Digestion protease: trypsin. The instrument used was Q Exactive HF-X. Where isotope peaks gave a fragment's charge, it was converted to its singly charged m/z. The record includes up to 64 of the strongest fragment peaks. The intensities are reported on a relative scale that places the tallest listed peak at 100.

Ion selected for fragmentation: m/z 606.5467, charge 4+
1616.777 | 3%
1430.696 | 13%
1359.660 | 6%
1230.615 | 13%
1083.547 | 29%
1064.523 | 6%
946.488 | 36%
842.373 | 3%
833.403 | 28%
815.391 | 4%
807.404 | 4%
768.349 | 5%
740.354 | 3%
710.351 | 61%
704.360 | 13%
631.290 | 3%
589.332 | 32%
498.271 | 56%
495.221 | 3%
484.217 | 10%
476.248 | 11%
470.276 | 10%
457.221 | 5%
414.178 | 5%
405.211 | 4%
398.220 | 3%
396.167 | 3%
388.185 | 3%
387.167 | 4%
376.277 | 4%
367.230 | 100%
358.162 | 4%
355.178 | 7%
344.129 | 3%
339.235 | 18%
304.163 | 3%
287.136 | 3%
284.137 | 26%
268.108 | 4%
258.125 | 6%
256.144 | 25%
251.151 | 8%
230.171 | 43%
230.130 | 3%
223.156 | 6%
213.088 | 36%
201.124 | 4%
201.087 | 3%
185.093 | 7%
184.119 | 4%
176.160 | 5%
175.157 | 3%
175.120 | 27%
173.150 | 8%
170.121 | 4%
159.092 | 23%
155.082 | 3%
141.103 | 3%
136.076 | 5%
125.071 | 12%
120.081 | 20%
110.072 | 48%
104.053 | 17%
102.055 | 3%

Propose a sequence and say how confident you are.
(+229.16)-HMPDPWAEFHLEDIATER [0.99]

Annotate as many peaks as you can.
ion	m/z
b1	367.23
b4	710.35
b2	498.27
imm(H)	110.07
tag ion	230.17
PD internal	213.09
y8	946.49
y5	589.33
y9	1083.55
y7	833.40
y1	175.12
imm(W)	159.09
imm(F)	120.08
a1	339.24
imm(M)	104.05
y12	1430.70
y10	1230.62
y6	704.36
y4	476.25
PWAE internal	484.22
a2	470.28
HL internal	251.15
PD-CO internal	185.09
PWA internal	355.18
b7	1064.52
WA internal	258.13
y11	1359.66
HL-CO internal	223.16
EFH internal	414.18
PWAEFH internal	768.35
WAE internal	387.17
LED internal	358.16
y3	405.21
b1^2+	184.12
b5	807.40
y7-H2O	815.39
AE internal	201.09
EFH-H2O internal	396.17
MPD internal	344.13
HLED internal	495.22
y3-NH3	388.19
imm(E)	102.06
y13	1616.78
y2-NH3	287.14
WA-CO internal	230.13
PWAEF internal	631.29
y2	304.16
FHL internal	398.22